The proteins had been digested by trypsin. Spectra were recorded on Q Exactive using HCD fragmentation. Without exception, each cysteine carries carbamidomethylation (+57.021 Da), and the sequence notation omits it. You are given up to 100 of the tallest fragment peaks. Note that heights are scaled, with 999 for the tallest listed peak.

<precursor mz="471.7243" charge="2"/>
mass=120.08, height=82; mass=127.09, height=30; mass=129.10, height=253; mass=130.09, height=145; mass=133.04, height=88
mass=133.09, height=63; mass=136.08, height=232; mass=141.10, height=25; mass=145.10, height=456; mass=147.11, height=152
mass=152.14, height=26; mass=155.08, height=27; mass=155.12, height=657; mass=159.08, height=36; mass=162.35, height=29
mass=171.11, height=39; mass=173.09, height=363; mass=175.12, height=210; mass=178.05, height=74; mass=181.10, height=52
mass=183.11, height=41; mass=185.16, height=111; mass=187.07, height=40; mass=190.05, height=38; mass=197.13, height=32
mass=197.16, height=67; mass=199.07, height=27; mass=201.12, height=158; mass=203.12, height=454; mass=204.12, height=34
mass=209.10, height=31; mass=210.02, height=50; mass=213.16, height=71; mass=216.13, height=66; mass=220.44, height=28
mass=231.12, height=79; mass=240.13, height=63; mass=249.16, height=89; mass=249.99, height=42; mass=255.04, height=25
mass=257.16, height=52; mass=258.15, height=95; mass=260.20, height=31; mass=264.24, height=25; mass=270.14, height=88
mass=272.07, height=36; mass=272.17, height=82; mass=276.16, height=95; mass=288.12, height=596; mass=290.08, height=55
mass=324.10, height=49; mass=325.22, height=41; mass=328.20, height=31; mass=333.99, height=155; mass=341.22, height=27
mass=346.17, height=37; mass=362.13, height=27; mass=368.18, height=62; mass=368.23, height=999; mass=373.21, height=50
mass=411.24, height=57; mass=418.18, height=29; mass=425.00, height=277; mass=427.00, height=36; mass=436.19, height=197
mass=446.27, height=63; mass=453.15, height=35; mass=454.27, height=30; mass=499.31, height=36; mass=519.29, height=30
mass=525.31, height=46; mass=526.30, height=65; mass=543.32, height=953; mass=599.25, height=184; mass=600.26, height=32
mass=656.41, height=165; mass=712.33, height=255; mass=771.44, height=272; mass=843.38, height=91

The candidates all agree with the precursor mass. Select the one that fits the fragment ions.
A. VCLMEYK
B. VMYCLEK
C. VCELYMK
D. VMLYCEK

Option D, VMLYCEK. Matched ions (b and y): 2 for A, 5 for B, 2 for C and 7 for D.

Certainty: 0.99
Fragment assignments: y1 = 147.11, y2 = 276.16, y3 = 436.19, y4 = 599.25, y5 = 712.33, y6 = 843.38, b2 = 231.12, y1-H2O = 129.10, y1-NH3 = 130.09, y2-H2O = 258.15, y3-H2O = 418.18, a2 = 203.12, C(cam) immonium = 133.04, Y immonium = 136.08